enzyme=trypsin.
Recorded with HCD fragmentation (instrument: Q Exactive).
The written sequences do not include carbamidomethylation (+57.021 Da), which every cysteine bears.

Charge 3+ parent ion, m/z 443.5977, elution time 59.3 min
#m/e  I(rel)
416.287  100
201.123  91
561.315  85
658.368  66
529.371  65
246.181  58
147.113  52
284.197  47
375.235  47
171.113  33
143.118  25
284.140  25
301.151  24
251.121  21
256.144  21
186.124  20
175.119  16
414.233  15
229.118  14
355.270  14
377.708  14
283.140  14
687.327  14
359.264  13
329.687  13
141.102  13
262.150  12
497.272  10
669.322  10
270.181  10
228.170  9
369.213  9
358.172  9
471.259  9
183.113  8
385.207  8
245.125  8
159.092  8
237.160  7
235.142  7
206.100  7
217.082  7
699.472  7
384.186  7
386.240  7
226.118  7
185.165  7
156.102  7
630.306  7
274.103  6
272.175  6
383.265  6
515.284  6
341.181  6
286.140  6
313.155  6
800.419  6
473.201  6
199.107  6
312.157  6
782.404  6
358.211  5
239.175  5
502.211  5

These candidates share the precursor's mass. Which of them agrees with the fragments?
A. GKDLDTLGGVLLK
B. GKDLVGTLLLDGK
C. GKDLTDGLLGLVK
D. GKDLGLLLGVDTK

GKDLTDGLLGLVK, option C. Match counts for b and y ions: 8 for A, 4 for B, 13 for C and 5 for D.

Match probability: 99%
Peaks accounted for: y(1)+ (147.113); b(2)+ (186.124); b(4)-NH3++ (199.107); y(2)-H2O+ (228.170); y(2)+ (246.181); internal-GLV (270.181); internal-TDG (274.103); b(3)-H2O+ (283.140); internal-GLL (284.197); internal-DGL (286.140); b(3)+ (301.151); y(3)+ (359.264); internal-LGLV (383.265); a(4)+ (386.240); b(4)+ (414.233); y(4)+ (416.287); b(5)-H2O+ (497.272); b(5)+ (515.284); y(5)+ (529.371); b(6)+ (630.306); b(7)-H2O+ (669.322); b(7)+ (687.327); y(7)+ (699.472); b(8)-H2O+ (782.404); b(8)+ (800.419)